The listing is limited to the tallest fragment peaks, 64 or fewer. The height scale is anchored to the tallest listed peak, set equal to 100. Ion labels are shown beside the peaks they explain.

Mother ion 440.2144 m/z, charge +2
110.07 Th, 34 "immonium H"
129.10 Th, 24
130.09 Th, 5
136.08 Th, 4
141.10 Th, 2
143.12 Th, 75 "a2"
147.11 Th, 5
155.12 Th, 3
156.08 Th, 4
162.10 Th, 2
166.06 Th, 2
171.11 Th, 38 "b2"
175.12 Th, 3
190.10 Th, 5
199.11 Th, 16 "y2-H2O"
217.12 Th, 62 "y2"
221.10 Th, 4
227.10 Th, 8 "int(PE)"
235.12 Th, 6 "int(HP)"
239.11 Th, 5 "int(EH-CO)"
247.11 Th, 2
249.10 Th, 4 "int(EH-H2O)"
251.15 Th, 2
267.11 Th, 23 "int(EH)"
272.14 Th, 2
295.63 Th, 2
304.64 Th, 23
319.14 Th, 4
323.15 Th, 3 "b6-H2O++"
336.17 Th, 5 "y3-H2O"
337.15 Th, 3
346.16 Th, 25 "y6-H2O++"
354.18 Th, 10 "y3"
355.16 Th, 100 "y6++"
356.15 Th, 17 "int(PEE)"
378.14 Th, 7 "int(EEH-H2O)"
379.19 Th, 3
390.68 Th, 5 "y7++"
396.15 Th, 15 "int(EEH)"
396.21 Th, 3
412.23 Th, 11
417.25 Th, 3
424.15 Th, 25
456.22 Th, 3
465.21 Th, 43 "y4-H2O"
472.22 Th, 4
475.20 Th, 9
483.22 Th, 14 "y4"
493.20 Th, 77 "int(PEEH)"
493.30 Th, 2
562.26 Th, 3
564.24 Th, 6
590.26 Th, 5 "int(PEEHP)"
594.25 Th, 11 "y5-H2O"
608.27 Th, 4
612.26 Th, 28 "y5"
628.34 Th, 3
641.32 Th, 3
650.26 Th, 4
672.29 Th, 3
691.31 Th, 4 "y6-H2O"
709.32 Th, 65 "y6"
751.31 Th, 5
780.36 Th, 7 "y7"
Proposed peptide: VAPEEHPT
Confidence in the match: 0.99
Other candidates: n/a
Mods: none
Molecular formula: C38H58N10O14
Mass error: +1.0 ppm
Bonds covered: 6 of 7
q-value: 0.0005
Specificity: one end was not made by the enzyme
Order not fixed by the main ion series: P7-T8

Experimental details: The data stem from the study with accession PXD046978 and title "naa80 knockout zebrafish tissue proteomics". The material is from Danio rerio. Sample details: material: gut; genotype: wild type. Proteolytic enzyme: trypsin. Instrument = Orbitrap Exploris 480; fragmentation = HCD.